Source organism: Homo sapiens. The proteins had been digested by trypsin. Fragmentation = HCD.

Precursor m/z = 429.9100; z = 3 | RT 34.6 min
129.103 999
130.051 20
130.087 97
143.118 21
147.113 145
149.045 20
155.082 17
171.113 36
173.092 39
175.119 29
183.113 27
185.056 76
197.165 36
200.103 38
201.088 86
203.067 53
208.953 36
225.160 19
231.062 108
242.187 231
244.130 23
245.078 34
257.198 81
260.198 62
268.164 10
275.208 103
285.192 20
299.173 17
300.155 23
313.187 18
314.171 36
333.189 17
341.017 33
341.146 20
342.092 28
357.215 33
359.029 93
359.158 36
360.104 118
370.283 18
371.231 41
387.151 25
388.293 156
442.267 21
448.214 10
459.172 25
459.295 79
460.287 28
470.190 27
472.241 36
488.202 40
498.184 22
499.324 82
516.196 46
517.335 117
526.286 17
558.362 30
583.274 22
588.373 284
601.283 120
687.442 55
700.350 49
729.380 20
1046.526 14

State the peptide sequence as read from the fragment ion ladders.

For the precursor at m/z 429.9100 in charge state 3+, the neutral mass is 1286.708 Da.

y ions in order from the C-terminus, measured from water plus a proton (19.018):
y1 147.113: +128.095 = K
y2 275.208: +128.095 = K
y3 388.293: +113.085 = L/I
y4 517.335: +129.042 = maybe E
y5 588.373: +71.038 = A
y6 687.442: +99.069 = V
The whole peptide (MH+) lies 600.27 above the last y ion, matching a gap, left open

b series (read from the N-terminus; start 1.007, a proton):
b2 242.187: +241.180 = a gap, perhaps K + L/I
b3 357.215: +115.028 = D
b4 472.241: +115.026 = D
b5 601.283: +129.042 = E
b6 700.350: +99.067 = V

Combined: (241.180 Da)DDEVA(129.042 Da)LKK. These steps give only the mass of each gap. Mass does not tell L from I, so L stands for either.

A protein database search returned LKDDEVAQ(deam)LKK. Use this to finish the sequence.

- LK: calculated 241.179, observed 241.180
- Q(deam): calculated 129.043, observed 129.042
Total: 1286.708 Da calculated, 1286.708 Da from the precursor.

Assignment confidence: 99%
Fragment annotation: 147.113 y1+, 275.208 y2+, 388.293 y3+, 517.335 y4+, 588.373 y5+, 687.442 y6+, 242.187 b2+, 357.215 b3+, 472.241 b4+, 601.283 b5+, 700.350 b6+, 129.103 y1-H2O+, 130.087 y1-NH3+, 257.198 y2-H2O+, 370.283 y3-H2O+, 499.324 y4-H2O+, 225.160 b2-NH3+, 583.274 b5-H2O+, 300.155 EVA internal, 314.171 AQ(deam)L internal, 342.092 DDE-H2O internal, 359.158 KDD internal, 360.104 DDE internal, 371.231 Q(deam)LK internal, 442.267 AQ(deam)LK internal, 459.172 DDEV internal, 488.202 KDDE internal